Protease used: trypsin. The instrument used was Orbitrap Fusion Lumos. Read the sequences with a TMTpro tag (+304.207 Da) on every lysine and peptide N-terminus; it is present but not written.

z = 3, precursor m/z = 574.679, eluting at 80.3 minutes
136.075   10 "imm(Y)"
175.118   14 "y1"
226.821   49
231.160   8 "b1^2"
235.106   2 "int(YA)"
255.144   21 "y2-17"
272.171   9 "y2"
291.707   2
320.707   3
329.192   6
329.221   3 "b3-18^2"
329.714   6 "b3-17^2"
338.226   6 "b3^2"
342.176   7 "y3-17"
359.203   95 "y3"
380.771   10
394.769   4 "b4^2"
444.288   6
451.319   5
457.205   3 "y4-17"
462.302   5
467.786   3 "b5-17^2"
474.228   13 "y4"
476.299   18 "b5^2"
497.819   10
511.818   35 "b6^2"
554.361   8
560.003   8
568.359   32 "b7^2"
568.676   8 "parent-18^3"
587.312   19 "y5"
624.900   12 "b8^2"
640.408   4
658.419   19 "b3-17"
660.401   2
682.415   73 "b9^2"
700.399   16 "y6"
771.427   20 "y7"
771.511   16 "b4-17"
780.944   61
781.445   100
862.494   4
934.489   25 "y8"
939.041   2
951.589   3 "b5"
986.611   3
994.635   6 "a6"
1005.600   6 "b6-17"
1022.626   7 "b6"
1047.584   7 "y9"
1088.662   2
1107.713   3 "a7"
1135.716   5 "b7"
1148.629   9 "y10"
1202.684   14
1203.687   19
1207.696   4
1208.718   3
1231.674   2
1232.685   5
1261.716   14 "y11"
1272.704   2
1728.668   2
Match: RLTIYALLDSPR
Assignment confidence: 0.99
Matched intensity: 62%; Cleavages seen: 11 of 11